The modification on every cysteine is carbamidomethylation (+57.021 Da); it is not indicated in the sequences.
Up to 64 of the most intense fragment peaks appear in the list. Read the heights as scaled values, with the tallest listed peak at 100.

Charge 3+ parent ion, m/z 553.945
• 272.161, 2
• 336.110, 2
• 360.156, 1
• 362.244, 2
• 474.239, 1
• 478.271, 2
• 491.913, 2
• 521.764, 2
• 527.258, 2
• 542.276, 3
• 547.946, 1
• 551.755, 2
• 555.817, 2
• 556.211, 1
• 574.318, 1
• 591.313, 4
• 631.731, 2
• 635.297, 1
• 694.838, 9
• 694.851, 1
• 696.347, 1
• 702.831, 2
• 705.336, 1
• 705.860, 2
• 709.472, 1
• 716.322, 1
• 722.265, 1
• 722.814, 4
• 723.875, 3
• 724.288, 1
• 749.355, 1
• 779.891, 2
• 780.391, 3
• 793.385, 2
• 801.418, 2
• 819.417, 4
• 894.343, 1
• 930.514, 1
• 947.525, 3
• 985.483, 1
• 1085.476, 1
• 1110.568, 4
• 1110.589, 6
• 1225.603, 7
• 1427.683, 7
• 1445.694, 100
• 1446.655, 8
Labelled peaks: 272.161 is b3; 362.244 is y3; 547.946 is parent-H2O+++; 591.313 is y5; 694.838 is y11++; 779.891 is y13++; 780.391 is y13++ M+1; 801.418 is y7-H2O; 819.417 is y7; 947.525 is y8; 1110.589 is y9; 1225.603 is y10; 1427.683 is y12-H2O; 1445.694 is y12
Possible identities:
#1 TIGYDYKDINDSKK | 0.99
Formula: C73H114N18O26
Theoretical neutral mass: 1658.8152 Da
Share of listed intensity explained: 71%
Backbone bonds with an ion: 9 of 13
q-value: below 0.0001
Measured neutral mass: 1658.813 Da
Order taken from the database: D8-I9, N10-D11, S12-K14

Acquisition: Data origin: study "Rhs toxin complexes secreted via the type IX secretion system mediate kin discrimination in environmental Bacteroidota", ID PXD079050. Origin (species): Chryseobacterium nematophagum. Experimental condition: material: culture supernatant (secreted proteins); genotype: wild type; time: overnight culture; extract: TCA precipitation. Proteolytic enzyme: trypsin. Recorded on timsTOF HT.